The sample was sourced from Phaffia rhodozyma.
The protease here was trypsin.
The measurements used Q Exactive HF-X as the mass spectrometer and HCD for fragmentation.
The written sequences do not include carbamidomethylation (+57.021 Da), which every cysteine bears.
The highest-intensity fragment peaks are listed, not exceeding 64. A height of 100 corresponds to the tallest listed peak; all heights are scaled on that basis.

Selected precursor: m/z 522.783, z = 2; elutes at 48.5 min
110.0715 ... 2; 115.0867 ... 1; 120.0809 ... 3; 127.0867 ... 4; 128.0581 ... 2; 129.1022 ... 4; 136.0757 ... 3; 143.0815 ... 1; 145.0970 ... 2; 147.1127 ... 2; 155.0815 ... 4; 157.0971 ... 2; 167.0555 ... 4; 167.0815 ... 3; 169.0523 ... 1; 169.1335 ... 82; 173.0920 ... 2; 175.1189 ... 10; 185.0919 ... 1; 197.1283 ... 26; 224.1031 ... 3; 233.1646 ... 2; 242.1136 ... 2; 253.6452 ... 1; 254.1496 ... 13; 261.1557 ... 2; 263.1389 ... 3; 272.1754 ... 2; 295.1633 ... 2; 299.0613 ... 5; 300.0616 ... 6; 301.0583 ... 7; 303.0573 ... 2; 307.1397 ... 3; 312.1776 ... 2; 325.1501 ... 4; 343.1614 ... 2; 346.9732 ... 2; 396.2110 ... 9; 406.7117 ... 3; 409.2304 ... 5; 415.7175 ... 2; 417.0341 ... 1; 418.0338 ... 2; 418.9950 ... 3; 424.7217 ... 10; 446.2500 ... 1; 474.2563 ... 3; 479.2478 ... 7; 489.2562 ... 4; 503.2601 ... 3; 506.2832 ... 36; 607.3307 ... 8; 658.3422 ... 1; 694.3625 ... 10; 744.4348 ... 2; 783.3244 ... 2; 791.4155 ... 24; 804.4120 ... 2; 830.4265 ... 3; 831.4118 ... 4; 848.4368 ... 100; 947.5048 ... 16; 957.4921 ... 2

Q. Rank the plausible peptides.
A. PVGPSTPPHR
Confidence: 99%

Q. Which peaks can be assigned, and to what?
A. 175.1189 [y1], 312.1776 [y2], 409.2304 [y3], 506.2832 [y4], 607.3307 [y5], 694.3625 [y6], 791.4155 [y7], 396.2110 [y7^2], 848.4368 [y8], 424.7217 [y8^2], 947.5048 [y9], 474.2563 [y9^2], 197.1283 [b2], 254.1496 [b3], 489.2562 [y4-17], 295.1633 [y5-18^2], 830.4265 [y8-18], 831.4118 [y8-17], 415.7175 [y8-18^2], 169.1335 [a2], 127.0867 [GP-28 internal], 129.1022 [VG-28 internal], 155.0815 [GP internal], 157.0971 [VG internal], 167.0815 [PS-18 internal], 185.0919 [PS internal], 224.1031 [GPS-18 internal], 242.1136 [GPS internal], 343.1614 [GPST internal], 110.0715 [immonium H]

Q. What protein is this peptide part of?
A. Acetylglutamate kinase arg6 (A0A0F7SRB3), residues 536 to 545.

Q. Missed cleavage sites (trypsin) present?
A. Missed sites: 0.

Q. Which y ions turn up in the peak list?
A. y1, y2, y3, y4, y5, y6, y7, y8 and y9.